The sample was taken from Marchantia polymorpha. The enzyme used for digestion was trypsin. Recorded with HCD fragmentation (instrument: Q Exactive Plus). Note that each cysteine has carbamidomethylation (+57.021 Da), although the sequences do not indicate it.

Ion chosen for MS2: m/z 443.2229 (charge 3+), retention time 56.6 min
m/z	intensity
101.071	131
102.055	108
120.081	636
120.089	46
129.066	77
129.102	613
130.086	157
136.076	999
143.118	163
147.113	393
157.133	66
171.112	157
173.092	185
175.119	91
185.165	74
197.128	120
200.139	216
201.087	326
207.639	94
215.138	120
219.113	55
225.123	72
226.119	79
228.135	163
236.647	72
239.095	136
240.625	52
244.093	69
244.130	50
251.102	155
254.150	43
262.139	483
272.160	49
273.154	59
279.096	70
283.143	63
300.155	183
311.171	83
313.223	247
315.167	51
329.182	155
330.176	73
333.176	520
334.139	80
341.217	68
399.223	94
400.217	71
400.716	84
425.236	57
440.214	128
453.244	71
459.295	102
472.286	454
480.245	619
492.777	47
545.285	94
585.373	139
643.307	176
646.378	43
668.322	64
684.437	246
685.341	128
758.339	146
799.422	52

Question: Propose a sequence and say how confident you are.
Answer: AKELQDYFADK
Estimated confidence: 99%
Alternatives: -

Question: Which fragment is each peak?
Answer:
147.113 y1
262.139 y2
333.176 y3
480.245 y4
240.625 y4^2+
643.307 y5
758.339 y6
200.139 b2
329.182 b3
129.102 y1-H2O
130.086 y1-NH3
244.130 y2-H2O
315.167 y3-H2O
311.171 b3-H2O
425.236 b4-NH3
668.322 b6-NH3
219.113 int. FA
244.093 int. QD
251.102 int. DY-CO
279.096 int. DY
334.139 int. FAD
101.071 immonium Q
102.055 immonium E
120.081 immonium F
136.076 immonium Y